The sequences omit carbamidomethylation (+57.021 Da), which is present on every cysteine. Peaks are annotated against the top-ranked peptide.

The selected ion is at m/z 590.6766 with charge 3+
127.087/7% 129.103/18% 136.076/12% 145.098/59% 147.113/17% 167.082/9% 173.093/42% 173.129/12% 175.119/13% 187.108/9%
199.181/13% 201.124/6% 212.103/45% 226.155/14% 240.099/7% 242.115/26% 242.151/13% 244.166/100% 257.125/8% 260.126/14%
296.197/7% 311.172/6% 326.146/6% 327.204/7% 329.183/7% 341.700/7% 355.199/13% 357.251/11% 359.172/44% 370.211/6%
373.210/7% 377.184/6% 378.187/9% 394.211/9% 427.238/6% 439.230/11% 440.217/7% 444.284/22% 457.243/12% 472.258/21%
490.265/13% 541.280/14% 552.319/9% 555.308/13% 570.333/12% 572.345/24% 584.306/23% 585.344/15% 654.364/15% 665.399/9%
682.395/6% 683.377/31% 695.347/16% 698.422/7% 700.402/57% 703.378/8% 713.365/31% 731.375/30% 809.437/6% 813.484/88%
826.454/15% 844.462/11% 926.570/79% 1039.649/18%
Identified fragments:
ion	m/z
y1	147.113
y2	244.166
y3	357.251
y4	444.284
y5	572.345
y6	700.402
y7	813.484
y8	926.570
y9	1039.649
b2	173.093
b3	260.126
b4	373.210
b6	584.306
b7	731.375
b8	844.462
y1-H2O	129.103
y2-H2O	226.155
y6-H2O	682.395
y6-NH3	683.377
y6-H2O^2	341.700
b3-H2O	242.115
b4-H2O	355.199
b7-H2O	713.365
b8-H2O	826.454
a2	145.098
a7	703.378
int(SL-CO)	173.129
int(SL)	201.124
int(PN)	212.103
int(LQ)	242.151
int(QQ)	257.125
int(QSL-H2O)	311.172
int(QSL)	329.183
int(PNF)	359.172
int(LQQ)	370.211
int(LQQS)	457.243
int(LPNF)	472.258
int(PNFLL)	585.344
int(PNFLLL)	698.422
Sequence: TASLPNFLLLQQSLPK
Conf.: 0.99
Modifications: none
Elemental formula: C82H136N20O23
Mass error: -0.4 ppm
Backbone bonds with an ion: 13 of 15
Observed mass: 1769.008 Da

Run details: The material is from Enterobacter cloacae. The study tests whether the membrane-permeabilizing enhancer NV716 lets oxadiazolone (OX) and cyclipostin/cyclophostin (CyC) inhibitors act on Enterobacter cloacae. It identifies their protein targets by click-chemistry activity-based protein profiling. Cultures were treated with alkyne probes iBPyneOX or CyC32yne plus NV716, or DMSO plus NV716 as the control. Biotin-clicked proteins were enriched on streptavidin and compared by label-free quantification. Sample details: strain: ATCC 23355; material: cell lysate; extract: streptavidin enrichment of click-labelled proteins. Proteins were digested with trypsin. The instrument in this experiment was Q Exactive Plus. Note that fragments of known charge are reported as if singly charged.